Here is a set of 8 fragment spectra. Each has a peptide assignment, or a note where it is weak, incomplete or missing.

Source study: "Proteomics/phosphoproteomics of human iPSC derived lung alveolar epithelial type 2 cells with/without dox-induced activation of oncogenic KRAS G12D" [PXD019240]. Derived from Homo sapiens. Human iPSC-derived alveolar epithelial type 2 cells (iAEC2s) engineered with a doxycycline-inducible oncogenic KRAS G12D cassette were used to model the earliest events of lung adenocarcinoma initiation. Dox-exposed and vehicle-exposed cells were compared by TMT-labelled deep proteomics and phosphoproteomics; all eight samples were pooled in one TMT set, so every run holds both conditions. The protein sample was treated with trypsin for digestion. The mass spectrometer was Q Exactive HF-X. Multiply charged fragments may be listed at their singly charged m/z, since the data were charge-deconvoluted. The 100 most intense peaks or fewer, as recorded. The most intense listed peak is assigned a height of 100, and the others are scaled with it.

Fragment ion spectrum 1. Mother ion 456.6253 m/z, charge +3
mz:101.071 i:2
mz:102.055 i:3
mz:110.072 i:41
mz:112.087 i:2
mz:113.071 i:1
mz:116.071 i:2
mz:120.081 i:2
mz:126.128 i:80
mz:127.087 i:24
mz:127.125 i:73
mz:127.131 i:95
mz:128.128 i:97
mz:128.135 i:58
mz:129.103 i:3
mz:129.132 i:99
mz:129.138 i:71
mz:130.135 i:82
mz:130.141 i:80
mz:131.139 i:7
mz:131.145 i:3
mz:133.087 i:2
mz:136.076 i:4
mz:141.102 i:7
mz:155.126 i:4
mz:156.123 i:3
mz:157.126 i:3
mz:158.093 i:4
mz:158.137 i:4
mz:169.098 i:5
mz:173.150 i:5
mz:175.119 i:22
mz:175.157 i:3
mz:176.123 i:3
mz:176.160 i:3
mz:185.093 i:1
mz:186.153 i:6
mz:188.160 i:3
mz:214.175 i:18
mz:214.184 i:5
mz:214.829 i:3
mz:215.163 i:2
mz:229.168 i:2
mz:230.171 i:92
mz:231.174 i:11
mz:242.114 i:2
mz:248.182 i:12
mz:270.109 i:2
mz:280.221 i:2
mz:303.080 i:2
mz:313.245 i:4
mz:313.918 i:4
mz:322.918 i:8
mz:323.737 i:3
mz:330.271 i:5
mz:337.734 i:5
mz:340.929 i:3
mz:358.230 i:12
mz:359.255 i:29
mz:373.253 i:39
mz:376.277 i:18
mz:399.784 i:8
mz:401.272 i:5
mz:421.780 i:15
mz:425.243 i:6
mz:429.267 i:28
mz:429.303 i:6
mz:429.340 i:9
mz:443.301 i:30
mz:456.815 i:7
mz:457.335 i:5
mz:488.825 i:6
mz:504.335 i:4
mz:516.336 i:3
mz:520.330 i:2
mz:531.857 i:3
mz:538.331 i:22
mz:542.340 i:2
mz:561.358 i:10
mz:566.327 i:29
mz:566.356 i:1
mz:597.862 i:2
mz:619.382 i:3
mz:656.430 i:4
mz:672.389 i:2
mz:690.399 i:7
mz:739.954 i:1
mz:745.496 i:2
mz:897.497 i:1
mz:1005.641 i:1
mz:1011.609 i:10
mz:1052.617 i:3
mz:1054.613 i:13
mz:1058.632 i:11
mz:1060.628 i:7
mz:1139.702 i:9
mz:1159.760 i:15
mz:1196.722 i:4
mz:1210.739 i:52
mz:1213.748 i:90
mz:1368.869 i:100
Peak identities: no assignments
Interpretation: no reliable match
Measured neutral mass: 1366.854 Da

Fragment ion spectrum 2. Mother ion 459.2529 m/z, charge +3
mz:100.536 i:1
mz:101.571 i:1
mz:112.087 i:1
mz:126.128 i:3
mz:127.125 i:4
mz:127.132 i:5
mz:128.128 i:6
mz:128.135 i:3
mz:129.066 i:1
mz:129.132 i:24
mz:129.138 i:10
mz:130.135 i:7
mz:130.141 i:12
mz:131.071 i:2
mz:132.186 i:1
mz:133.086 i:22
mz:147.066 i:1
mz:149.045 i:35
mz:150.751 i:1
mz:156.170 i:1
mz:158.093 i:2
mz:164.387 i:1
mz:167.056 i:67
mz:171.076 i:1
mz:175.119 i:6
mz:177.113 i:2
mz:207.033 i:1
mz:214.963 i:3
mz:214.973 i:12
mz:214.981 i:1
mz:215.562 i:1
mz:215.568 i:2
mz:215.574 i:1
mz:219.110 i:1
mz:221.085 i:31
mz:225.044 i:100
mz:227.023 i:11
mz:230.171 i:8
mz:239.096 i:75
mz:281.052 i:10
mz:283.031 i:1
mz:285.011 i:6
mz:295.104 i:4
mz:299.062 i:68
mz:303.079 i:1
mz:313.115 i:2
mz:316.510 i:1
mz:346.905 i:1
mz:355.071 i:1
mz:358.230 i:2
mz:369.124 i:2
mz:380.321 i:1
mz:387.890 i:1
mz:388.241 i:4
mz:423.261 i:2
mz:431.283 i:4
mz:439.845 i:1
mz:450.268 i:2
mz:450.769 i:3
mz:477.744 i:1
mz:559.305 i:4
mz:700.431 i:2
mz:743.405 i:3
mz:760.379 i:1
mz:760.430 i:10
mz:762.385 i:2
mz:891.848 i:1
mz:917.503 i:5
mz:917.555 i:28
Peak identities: no assignments
Interpretation: unidentified
Measured neutral mass: 1374.737 Da

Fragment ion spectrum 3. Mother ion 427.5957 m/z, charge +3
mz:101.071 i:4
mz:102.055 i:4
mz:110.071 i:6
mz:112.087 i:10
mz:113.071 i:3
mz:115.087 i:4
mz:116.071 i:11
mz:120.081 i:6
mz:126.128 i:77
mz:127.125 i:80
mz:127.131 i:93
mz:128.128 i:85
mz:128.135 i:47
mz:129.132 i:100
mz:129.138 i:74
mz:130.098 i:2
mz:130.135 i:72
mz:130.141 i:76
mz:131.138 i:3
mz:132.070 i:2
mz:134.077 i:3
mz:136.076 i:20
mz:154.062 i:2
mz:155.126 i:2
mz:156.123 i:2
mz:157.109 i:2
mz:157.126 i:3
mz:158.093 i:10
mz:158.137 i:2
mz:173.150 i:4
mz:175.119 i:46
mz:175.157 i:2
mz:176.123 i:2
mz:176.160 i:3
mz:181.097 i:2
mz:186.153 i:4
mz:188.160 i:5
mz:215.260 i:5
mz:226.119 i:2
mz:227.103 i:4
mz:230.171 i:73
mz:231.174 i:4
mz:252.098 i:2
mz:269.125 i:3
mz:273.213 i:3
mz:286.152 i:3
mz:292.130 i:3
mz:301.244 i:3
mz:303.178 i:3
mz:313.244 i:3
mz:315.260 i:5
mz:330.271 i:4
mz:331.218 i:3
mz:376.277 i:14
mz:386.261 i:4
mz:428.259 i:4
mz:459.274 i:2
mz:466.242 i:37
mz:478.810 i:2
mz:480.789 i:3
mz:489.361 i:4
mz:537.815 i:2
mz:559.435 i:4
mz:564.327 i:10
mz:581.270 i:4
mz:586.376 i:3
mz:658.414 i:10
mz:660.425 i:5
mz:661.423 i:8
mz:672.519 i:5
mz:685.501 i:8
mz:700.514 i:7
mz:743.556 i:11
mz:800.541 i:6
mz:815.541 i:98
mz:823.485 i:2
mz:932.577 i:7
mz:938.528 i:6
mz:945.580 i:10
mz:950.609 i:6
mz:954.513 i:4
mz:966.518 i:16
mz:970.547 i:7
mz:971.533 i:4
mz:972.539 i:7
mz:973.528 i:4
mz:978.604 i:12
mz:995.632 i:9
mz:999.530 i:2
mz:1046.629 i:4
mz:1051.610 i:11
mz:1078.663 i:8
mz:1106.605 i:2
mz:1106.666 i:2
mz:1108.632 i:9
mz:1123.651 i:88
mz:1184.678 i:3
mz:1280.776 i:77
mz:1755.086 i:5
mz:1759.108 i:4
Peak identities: no assignments
Interpretation: unknown
Measured neutral mass: 1279.765 Da

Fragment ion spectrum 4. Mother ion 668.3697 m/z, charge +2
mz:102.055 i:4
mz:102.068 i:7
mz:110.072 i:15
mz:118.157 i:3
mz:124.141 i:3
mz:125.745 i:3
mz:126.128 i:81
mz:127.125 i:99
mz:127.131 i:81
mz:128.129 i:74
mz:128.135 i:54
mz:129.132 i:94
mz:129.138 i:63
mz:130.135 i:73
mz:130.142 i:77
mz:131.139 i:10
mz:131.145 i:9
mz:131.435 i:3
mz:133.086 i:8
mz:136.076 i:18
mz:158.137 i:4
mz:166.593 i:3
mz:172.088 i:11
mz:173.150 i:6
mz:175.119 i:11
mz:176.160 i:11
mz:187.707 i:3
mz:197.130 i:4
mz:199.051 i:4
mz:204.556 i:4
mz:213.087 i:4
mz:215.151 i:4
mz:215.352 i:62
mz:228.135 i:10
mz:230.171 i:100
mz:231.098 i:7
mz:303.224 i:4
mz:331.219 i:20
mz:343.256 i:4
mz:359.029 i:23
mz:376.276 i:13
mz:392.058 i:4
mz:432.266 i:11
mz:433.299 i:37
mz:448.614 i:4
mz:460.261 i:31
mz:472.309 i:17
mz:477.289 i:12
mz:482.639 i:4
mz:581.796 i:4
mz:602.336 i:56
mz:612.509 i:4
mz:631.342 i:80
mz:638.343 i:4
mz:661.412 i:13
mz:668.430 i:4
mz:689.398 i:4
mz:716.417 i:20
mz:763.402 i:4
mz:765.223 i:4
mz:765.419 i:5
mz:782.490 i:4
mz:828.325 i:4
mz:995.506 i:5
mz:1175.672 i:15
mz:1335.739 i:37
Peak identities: no assignments
Interpretation: unknown
Measured neutral mass: 1334.725 Da

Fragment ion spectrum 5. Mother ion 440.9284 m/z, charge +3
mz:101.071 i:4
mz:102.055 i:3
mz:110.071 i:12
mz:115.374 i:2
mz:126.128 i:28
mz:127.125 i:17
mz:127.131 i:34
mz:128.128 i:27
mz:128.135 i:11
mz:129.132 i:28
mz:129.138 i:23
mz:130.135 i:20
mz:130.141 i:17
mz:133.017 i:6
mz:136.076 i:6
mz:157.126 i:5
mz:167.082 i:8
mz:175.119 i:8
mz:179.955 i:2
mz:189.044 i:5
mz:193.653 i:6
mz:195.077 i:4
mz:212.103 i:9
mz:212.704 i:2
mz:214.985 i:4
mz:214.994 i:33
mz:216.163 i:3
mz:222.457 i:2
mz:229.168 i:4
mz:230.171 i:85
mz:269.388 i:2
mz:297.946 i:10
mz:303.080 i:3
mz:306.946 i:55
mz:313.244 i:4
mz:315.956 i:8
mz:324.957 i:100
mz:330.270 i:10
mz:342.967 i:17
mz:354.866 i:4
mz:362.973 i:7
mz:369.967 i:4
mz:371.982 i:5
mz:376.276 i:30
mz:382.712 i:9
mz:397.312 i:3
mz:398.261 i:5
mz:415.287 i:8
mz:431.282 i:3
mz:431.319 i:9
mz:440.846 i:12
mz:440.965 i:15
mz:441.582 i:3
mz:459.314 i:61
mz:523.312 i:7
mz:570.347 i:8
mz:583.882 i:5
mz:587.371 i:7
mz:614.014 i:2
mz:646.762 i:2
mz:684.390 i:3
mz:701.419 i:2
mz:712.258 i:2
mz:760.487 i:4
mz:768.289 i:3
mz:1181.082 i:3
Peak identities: no assignments
Interpretation: unknown
Measured neutral mass: 1319.763 Da

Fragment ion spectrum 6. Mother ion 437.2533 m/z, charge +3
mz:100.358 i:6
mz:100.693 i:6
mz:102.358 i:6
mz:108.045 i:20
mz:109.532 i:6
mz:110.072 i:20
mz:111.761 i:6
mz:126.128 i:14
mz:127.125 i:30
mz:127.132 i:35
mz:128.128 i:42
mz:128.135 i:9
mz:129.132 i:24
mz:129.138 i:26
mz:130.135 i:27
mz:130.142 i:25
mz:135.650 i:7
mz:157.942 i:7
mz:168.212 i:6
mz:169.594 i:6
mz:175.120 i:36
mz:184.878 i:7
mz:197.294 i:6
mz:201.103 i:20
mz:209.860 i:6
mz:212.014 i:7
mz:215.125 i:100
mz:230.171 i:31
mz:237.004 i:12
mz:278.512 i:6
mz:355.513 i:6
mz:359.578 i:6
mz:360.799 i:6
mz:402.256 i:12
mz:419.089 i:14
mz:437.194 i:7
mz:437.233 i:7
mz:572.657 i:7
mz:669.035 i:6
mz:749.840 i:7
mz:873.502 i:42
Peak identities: no assignments
Interpretation: no reliable match
Measured neutral mass: 1308.738 Da

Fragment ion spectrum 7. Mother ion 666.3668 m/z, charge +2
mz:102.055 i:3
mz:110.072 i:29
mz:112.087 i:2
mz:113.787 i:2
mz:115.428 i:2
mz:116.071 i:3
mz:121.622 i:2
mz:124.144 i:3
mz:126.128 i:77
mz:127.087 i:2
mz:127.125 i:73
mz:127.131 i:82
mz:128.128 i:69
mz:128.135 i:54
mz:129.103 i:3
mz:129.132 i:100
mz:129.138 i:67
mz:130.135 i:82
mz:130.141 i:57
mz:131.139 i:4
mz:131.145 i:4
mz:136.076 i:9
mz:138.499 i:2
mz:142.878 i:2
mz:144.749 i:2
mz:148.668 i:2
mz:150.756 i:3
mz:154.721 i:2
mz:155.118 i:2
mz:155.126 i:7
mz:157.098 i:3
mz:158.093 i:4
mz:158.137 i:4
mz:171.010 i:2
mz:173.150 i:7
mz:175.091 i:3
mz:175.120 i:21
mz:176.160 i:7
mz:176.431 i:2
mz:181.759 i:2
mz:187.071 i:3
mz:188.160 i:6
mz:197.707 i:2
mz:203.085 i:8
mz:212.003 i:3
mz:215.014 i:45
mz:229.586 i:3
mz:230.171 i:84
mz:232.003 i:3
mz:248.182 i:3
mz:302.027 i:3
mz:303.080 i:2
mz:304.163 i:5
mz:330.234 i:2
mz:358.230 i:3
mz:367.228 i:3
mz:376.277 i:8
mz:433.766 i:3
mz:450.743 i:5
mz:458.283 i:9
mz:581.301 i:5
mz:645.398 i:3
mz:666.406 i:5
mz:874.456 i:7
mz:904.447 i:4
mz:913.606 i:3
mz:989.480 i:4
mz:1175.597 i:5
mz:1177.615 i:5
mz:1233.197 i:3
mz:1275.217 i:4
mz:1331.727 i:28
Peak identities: no assignments
Interpretation: unidentified
Measured neutral mass: 1330.719 Da

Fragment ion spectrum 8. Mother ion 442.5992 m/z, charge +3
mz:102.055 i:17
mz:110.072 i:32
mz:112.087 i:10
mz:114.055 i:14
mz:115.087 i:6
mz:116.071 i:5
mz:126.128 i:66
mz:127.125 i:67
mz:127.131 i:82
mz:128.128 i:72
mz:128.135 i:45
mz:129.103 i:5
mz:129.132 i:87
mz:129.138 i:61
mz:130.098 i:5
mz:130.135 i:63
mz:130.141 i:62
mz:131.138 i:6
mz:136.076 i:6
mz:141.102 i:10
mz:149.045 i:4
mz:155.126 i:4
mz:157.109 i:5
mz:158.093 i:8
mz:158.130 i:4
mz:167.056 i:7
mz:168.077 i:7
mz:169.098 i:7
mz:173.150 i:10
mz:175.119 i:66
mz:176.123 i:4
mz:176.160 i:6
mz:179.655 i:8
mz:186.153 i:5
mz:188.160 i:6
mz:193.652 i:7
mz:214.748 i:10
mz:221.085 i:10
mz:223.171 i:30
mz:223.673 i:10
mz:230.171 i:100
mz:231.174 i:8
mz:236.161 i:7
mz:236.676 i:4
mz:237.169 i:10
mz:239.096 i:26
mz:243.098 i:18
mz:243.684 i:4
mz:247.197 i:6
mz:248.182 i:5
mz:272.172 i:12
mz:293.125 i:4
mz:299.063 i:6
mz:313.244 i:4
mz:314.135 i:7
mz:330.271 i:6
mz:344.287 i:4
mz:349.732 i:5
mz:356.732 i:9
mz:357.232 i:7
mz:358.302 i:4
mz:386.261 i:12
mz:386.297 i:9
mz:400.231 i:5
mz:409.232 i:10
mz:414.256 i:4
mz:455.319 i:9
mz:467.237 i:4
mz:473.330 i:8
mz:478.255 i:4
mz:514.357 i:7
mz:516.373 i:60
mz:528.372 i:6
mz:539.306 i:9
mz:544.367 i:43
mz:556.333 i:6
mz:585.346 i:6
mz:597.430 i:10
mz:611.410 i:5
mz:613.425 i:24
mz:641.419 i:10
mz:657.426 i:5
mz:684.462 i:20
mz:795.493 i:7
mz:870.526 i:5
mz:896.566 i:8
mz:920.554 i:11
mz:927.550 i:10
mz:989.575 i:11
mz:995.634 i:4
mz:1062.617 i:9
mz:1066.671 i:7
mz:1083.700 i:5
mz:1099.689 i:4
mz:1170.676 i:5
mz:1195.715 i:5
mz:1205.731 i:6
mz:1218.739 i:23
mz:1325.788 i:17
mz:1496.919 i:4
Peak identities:
ion	m/z
y1	175.119
y4	556.333
y7	1083.700
b1	114.055
b2	243.098
b3	314.135
y1-H2O	157.109
y1-NH3	158.093
y4-NH3	539.306
y5-NH3	896.566
y6-NH3	995.634
y7-NH3	1066.671
y8-NH3	1195.715
parent	1325.788
E immonium	102.055
R-NH3 immonium	112.087
whole tag	230.171
tag reporter	126.128
tag reporter	127.125
tag reporter	127.131
tag reporter	128.128
tag reporter	128.135
tag reporter	129.132
tag reporter	129.138
tag reporter	130.135
tag reporter	130.141
tag reporter	131.138
y1 iso1	176.123
whole tag iso1	231.174
Interpretation: [Acetyl]-AEAVK[TMT6plex]PQRR
Chance of being right: 45%
Runners-up: anything else (confidence 55%)
Measured neutral mass: 1324.776 Da